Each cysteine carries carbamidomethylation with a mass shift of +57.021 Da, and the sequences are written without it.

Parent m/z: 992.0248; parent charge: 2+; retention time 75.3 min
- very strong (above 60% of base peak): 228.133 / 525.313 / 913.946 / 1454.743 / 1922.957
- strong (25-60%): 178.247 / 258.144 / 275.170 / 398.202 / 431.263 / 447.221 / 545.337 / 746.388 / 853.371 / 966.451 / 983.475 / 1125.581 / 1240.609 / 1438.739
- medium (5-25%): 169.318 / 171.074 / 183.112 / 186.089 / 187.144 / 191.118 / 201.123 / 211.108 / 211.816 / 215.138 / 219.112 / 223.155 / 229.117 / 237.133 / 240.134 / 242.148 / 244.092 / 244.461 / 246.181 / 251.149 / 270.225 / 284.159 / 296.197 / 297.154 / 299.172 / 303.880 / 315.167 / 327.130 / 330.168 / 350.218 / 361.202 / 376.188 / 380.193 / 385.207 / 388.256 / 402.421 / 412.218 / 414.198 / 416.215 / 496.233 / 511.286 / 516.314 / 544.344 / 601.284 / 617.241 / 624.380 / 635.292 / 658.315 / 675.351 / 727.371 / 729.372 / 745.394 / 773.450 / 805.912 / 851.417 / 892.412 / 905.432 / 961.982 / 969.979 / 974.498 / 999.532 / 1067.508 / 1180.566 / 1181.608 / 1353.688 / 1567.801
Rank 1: VQSTITLDGDDTLVHIQK
Est. probability: 99%
Mods: none
Elemental formula: C85H143N23O31
Precursor error: +1.5 ppm
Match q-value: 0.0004
Stretches of unproven order: V1-Q2, G9-L13, Q17-K18
Interpreted peaks:
b2-NH3	211.108
b2	228.133
y2-NH3	258.144
y2	275.170
b3-H2O	297.154
b3	315.167
LVH internal	350.218
y3	388.256
b4-H2O	398.202
b4	416.215
b5-H2O	511.286
y4	525.313
y5	624.380
y10	1125.581
y11	1240.609
y12	1353.688
y13	1454.743

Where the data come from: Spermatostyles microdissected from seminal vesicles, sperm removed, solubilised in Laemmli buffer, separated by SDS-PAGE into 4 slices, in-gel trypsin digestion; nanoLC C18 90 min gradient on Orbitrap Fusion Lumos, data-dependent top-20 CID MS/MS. Recorded for this sample: organism: Cuerna striata; material: spermatostyles (pooled from several males); extract: SDS-PAGE gel slice, in-gel tryptic digest; fraction: gel slice 4. Protein cleavage by trypsin. The instrument used was Orbitrap Fusion Lumos.